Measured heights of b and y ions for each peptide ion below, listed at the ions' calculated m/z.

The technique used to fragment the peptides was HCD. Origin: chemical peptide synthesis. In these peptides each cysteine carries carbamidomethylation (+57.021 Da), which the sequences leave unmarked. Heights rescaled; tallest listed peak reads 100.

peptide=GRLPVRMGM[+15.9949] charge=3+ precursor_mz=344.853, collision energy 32
166.053 | 44 "y1"
214.130 | 58 "b2"
327.214 | 100 "b3"
340.222 | 41 "b6^2"
510.216 | 19 "y4"
523.335 | 17 "b5"

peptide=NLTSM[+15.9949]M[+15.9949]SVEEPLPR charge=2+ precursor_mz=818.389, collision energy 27
175.119 | 6 "y1"
228.134 | 48 "b2"
272.172 | 60 "y2"
329.182 | 22 "b3"
385.256 | 7 "y3"
416.214 | 1 "b4"
482.309 | 100 "y4"
563.249 | 5 "b5"
610.786 | 29 "y10^2"
611.351 | 45 "y5"
654.302 | 21 "y11^2"
704.826 | 40 "y12^2"
710.285 | 4 "b6"
740.394 | 72 "y6"
761.368 | 9 "y13^2"
797.317 | 4 "b7"
839.462 | 31 "y7"
896.385 | 4 "b8"
926.494 | 58 "y8"
1025.428 | 4 "b9"
1073.530 | 45 "y9"
1154.470 | 7 "b10"
1220.565 | 24 "y10"
1307.597 | 53 "y11"
1364.607 | 4 "b12"
1408.645 | 40 "y12"

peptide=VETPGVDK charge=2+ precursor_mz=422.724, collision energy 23
147.113 | 2 "y1"
229.118 | 69 "b2"
258.145 | 4 "y5^2"
262.140 | 3 "y2"
308.669 | 6 "y6^2"
330.166 | 15 "b3"
361.208 | 1 "y3"
373.190 | 1 "y7^2"
418.230 | 4 "y4"
515.282 | 42 "y5"
583.309 | 1 "b6"
616.330 | 100 "y6"
698.336 | 1 "b7"
745.373 | 27 "y7"